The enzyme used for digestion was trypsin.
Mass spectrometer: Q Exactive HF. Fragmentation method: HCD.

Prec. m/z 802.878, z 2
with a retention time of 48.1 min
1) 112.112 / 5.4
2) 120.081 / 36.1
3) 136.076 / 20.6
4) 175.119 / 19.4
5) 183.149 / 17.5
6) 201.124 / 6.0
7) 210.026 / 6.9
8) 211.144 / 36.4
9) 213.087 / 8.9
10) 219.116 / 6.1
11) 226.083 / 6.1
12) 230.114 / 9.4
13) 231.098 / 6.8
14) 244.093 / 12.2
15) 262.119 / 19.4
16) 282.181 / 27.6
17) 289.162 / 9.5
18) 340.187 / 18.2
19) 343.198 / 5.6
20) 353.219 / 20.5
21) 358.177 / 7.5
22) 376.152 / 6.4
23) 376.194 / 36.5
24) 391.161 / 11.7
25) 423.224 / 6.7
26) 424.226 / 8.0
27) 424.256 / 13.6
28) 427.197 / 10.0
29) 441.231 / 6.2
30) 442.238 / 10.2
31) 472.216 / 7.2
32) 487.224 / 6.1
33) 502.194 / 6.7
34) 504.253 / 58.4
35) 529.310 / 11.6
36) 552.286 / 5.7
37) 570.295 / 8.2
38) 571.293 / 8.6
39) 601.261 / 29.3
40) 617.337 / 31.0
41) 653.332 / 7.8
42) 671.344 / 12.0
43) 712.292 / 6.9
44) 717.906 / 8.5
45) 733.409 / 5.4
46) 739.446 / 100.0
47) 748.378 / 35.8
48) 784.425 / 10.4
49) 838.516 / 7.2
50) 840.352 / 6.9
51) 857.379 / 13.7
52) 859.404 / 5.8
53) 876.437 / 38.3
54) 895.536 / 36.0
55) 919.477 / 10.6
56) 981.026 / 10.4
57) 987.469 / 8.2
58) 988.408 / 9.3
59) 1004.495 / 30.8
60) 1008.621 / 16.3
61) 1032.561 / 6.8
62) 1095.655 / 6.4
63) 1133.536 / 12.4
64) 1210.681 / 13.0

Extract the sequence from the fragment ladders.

The precursor has m/z 802.878 and charge 2+, which gives a neutral mass of 1603.741 Da.

y-ion series, C-terminus onward, starting at 19.018 (water plus a proton):
y1 175.119: +156.101 = R
y2 289.162: +114.043 = N
y3 376.194: +87.032 = S
y4 504.253: +128.059 = Q
y5 617.337: +113.084 = L/I
y6 748.378: +131.041 = M
y7 876.437: +128.059 = Q
y8 1004.495: +128.058 = Q
y9 1133.536: +129.041 = E
Subtract the last y ion from the whole peptide (MH+): 471.21 = a gap, not read here

b-ion ladder, read starting at the N-terminus, from a single proton (1.007):
b ion 358.177: +357.170 = a gap, not read here
b ion 472.216: +114.039 = N
b ion 601.261: +129.045 = E
b ion 857.379: +256.118 = maybe Q + Q

Combined: <357.170>NEQQMLQSNR. These steps give only the mass of each gap. Any L could be I.

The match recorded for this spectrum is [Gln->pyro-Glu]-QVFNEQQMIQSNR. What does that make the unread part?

357.170: [Gln->pyro-Glu]-QVF, 357.169 by calculation
Calculated mass 1603.741 Da; observed 1603.741 Da.

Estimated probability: 0.99
Assigned peaks: 120.08 = imm. F | 175.12 = y1 | 226.08 = NE-18 internal | 244.09 = NE internal | 262.12 = FN internal | 289.16 = y2 | 358.18 = b3 | 376.19 = y3 | 391.16 = FNE internal | 472.22 = b4 | 487.22 = y4-17 | 504.25 = y4 | 601.26 = b5 | 617.34 = y5 | 712.29 = b6-17 | 748.38 = y6 | 840.35 = b7-17 | 857.38 = b7 | 859.40 = y7-17 | 876.44 = y7 | 987.47 = y8-17 | 1004.50 = y8 | 1133.54 = y9